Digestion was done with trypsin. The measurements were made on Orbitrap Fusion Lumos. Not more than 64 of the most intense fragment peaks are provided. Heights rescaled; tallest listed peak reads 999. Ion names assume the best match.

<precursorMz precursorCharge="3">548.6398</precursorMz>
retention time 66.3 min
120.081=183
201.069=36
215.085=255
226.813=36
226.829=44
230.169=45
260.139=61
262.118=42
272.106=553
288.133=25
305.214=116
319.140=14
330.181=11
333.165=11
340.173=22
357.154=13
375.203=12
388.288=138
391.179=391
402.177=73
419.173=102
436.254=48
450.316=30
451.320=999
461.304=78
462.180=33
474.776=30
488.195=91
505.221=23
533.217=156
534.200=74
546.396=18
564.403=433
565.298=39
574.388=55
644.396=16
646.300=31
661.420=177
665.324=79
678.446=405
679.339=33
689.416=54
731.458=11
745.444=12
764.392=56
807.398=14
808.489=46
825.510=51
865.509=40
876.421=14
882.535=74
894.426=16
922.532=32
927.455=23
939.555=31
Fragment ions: whole tag = 305.214, internal QSW = 402.177, b1 = 436.254, y1 = 451.320, y5-NH3++ = 474.776, y2-H2O = 546.396, y2 = 564.403, b2 = 565.298, b3 = 679.339, b4 = 807.398, b5-H2O = 876.421, b5 = 894.426
Best match: [TMTpro]-MENQSWLK[TMTpro]
Chance of being right: 99%
Mods: a TMTpro tag on the N-terminus and a TMTpro tag on K8
Molecular formula: C61[13C]14H120N14[15N]4O20S
Monoisotopic mass: 1642.8998 Da
Precursor mass error: -1.4 ppm
Explained intensity: 33%
Backbone bonds with an ion: 7 of 7
Precursor neutral mass: 1642.898 Da
Residues the ladder does not order: none